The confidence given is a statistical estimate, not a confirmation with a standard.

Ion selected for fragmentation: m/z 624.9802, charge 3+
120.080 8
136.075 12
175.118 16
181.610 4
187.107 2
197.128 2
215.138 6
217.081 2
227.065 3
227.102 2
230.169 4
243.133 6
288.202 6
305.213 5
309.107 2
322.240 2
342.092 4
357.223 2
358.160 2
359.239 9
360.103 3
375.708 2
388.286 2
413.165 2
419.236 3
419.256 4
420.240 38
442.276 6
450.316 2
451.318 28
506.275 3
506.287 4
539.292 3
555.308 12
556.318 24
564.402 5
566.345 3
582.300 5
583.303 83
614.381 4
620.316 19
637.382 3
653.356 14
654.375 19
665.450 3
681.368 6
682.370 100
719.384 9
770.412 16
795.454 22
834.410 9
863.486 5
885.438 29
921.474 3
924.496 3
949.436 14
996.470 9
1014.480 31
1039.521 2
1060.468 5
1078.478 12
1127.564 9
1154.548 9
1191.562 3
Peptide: [+304.2071]-DYVIEDDVNM[+15.9949]AIR
Confidence: confident, 99%
Modified residues: a TMTpro tag on the N-terminus and oxidation on M10
Molecular formula: C74[13C]7H130N18[15N]2O28S
Calculated mass: 1871.9260 Da
Precursor error: -3.8 ppm
Bonds covered: 12 of 12
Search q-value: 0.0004
Protein: DNA replication licensing factor MCM2 (MCM2, P49736)
Protein positions: 784-796
Precursor neutral mass: 1871.919 Da
Identified fragments:
120.080 8 unassigned
136.075 12 imm. Y
175.118 16 y1
181.610 4 unassigned
187.107 2 unassigned
197.128 2 unassigned
215.138 6 int(IE-CO)
217.081 2 unassigned
227.065 3 unassigned
227.102 2 unassigned
230.169 4 unassigned
243.133 6 int(IE)
288.202 6 y2
305.213 5 intact tag
309.107 2 unassigned
322.240 2 unassigned
342.092 4 int(EDD-H2O)
357.223 2 unassigned
358.160 2 int(IED)
359.239 9 y3
360.103 3 int(EDD)
375.708 2 unassigned
388.286 2 unassigned
413.165 2 unassigned
419.236 3 unassigned
419.256 4 unassigned
420.240 38 b1
442.276 6 y4-CH4SO
450.316 2 unassigned
451.318 28 unassigned
506.275 3 y4
506.287 4 unassigned
539.292 3 unassigned
555.308 12 a2
556.318 24 y5-CH4SO
564.402 5 unassigned
566.345 3 unassigned
582.300 5 unassigned
583.303 83 b2
614.381 4 unassigned
620.316 19 y5
637.382 3 unassigned
653.356 14 unassigned
654.375 19 a3
665.450 3 unassigned
681.368 6 unassigned
682.370 100 b3
719.384 9 y6
770.412 16 y7-CH4SO
795.454 22 b4
834.410 9 y7
863.486 5 unassigned
885.438 29 y8-CH4SO
921.474 3 unassigned
924.496 3 b5
949.436 14 y8
996.470 9 unassigned
1014.480 31 y9-CH4SO
1039.521 2 b6
1060.468 5 y9-H2O
1078.478 12 y9
1127.564 9 y10-CH4SO
1154.548 9 b7
1191.562 3 y10

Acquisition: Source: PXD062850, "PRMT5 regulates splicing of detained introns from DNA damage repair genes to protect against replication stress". Sample: Homo sapiens. Sample details: material: Merkel cell carcinoma cells. For digestion, trypsin was used. Precursors were fragmented using HCD; instrument: Orbitrap Eclipse.